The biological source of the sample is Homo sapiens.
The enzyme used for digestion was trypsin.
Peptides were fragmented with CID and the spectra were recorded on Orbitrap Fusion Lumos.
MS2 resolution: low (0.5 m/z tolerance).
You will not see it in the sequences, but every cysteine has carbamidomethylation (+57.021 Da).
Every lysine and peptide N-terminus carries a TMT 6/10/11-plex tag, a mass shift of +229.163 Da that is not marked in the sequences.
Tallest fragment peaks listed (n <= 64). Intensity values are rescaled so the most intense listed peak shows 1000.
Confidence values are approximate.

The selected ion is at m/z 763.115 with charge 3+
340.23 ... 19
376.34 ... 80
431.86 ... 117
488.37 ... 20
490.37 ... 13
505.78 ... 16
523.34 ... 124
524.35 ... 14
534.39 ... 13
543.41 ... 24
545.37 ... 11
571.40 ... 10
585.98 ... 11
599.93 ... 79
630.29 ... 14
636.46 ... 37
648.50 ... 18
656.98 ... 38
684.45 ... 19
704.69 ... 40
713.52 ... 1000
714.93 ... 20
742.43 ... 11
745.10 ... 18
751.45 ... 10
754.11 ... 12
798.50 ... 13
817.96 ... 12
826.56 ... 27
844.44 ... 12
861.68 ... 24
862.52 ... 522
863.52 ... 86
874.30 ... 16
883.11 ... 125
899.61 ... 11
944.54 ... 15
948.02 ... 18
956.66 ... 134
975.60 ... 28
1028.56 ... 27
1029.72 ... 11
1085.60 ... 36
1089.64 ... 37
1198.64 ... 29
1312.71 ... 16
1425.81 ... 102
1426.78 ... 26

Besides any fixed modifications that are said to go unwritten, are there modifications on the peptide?
None.

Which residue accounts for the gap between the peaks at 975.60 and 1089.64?
Observed 114.04, residue mass 114.04, matched to asparagine (N).

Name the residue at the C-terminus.
K, lysine.

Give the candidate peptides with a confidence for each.
ELVLNTEGINLPELFK - 99%

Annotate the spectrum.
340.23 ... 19 unassigned
376.34 ... 80 y1
431.86 ... 117 y5++
488.37 ... 20 unassigned
490.37 ... 13 unassigned
505.78 ... 16 unassigned
523.34 ... 124 y2
524.35 ... 14 y2 iso1
534.39 ... 13 unassigned
543.41 ... 24 unassigned
545.37 ... 11 unassigned
571.40 ... 10 b3
585.98 ... 11 unassigned
599.93 ... 79 b9++
630.29 ... 14 unassigned
636.46 ... 37 y3
648.50 ... 18 unassigned
656.98 ... 38 b10++
684.45 ... 19 b4
704.69 ... 40 b11-H2O++
713.52 ... 1000 b11++
714.93 ... 20 unassigned
742.43 ... 11 unassigned
745.10 ... 18 unassigned
751.45 ... 10 unassigned
754.11 ... 12 unassigned
798.50 ... 13 b5
817.96 ... 12 unassigned
826.56 ... 27 b13++
844.44 ... 12 unassigned
861.68 ... 24 unassigned
862.52 ... 522 y5
863.52 ... 86 y5 iso1
874.30 ... 16 unassigned
883.11 ... 125 b14++
899.61 ... 11 unassigned
944.54 ... 15 unassigned
948.02 ... 18 unassigned
956.66 ... 134 b15++
975.60 ... 28 y6
1028.56 ... 27 b7
1029.72 ... 11 b7 iso1
1085.60 ... 36 b8
1089.64 ... 37 y7
1198.64 ... 29 b9
1312.71 ... 16 b10
1425.81 ... 102 b11
1426.78 ... 26 b11 iso1

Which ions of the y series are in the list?
y1, y2, y3, y5, y6 and y7.

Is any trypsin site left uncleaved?
The peptide contains none.